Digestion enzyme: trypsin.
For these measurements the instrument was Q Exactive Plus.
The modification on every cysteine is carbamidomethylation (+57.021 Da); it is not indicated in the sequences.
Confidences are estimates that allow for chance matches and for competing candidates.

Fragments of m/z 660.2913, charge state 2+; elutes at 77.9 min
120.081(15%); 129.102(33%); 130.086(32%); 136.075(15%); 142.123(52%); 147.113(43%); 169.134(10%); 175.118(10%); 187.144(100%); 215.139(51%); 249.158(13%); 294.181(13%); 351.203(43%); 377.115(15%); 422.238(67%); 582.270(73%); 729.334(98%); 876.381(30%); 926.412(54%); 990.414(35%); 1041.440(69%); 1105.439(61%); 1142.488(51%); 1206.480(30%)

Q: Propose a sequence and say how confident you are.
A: ITDNM(+15.99)FCAGFK
Est. probability: 99%

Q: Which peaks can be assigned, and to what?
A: 187.14 -> a2+, 729.33 -> y6+, 582.27 -> y5+, 1041.44 -> y9-CH4SO+, 422.24 -> y4+, 1105.44 -> y9+, 926.41 -> y8-CH4SO+, 215.14 -> b2+, 1142.49 -> y10-CH4SO+, 351.20 -> y3+, 147.11 -> y1+, 990.41 -> y8+, 129.10 -> y1-H2O+, 130.09 -> y1-NH3+, 876.38 -> y7+, 1206.48 -> y10+, 377.12 -> int. DNM(+15.99), 120.08 -> imm F, 294.18 -> y2+

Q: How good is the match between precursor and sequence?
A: The error is -0.4 ppm, given a calculated m/z of 660.2916.

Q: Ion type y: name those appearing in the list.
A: y1, y2, y3, y4, y5, y6, y7, y8, y9 and y10.

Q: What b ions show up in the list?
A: b2.

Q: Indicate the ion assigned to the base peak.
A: The peak at m/z 187.144 is a2+: the first 2 residues (IT), charge 1+, minus CO.